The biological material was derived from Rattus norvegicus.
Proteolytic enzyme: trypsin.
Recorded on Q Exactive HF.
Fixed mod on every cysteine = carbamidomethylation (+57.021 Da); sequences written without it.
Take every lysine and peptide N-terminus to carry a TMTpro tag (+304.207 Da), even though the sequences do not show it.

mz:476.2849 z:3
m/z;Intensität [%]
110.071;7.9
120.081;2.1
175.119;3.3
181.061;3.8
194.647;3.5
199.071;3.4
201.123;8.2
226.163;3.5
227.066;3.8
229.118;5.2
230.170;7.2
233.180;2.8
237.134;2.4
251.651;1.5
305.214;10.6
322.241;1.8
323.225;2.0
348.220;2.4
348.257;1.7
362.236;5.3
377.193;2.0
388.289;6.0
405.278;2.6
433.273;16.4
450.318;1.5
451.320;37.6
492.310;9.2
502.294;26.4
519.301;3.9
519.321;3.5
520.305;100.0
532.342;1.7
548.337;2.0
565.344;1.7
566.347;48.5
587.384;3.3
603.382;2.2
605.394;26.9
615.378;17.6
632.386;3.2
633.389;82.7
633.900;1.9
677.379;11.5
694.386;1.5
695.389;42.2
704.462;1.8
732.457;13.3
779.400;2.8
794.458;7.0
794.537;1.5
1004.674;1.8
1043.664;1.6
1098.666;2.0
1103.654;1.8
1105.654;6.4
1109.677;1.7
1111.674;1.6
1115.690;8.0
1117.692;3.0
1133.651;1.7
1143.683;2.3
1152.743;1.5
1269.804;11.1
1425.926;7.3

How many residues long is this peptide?
The peptide has 8 residues.

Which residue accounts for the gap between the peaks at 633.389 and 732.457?
The interval measures 99.068 and matches valine (V), residue mass 99.068.

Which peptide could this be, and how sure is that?
GASIVEDK (prob. 99%)

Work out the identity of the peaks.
{"y1 +K": 451.320, "y1^2": 226.163, "y2 +D": 566.347, "y3 +E": 695.389, "y4 +V": 794.458, "b1 +G": 362.236, "b2 +A": 433.273, "b3 +S": 520.305, "b4 +I": 633.389, "b5 +V": 732.457, "y2-H2O": 548.337, "y3-H2O": 677.379, "b3-H2O": 502.294, "b4-H2O": 615.378, "a2": 405.278, "a3": 492.310, "a4": 605.394, "a5": 704.462, "int. SI": 201.123, "int. VE": 229.118, "whole tag": 305.214}

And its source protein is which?
Glutamate dehydrogenase 1, mitochondrial (Glud1, P10860), residues 77 to 84.

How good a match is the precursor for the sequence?
The calculated m/z equals 476.2848; accordingly, the error equals +0.3 ppm.

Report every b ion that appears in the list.
b1, b2, b3, b4 and b5.

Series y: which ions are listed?
y1, y2, y3 and y4.